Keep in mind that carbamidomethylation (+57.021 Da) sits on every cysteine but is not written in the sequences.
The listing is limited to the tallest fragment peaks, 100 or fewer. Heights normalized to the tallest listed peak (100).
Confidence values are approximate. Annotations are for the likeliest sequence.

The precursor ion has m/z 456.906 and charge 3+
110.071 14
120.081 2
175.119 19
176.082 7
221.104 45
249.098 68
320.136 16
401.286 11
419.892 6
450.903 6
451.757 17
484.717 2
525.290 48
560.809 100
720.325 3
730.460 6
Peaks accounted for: 175.119: y1 +R, 401.286: y3 +LL, 451.757: y7++, 525.290: y8++ +F, 560.809: y9++ +A, 419.892: y10+++ +H, 249.098: b2 +(-17.03)-QH, 320.136: b3 +A, 484.717: b8++, 221.104: a2, 450.903: precursor-H2O+++, 110.071: immonium H, 120.081: immonium F
Likeliest peptide: (-17.03)-QHAFTREDLLR
Reliability: firm, 99%
PTMs: cyclisation to pyroglutamate on the N-terminus
Elemental formula: C60H93N19O18
Matched intensity: 95%
Cleavages seen: 6 of 10
From protein: 3-hydroxydecanoyl-[acyl-carrier-protein] dehydratase (fabA, Q88FC4)
Location: 4-14
Observed mass: 1367.696 Da
Order taken from the database: T5-D8

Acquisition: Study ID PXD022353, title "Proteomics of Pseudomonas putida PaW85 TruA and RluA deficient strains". The sample under study is from Pseudomonas putida KT2440. The sample: strain: PaW85 (KT2440 isogenic); material: whole cells; genotype: rluA deletion; medium: M9 glucose + casamino acids; time: mid-log phase. Peptides were produced with trypsin as the protease. The instrument was LTQ Orbitrap XL.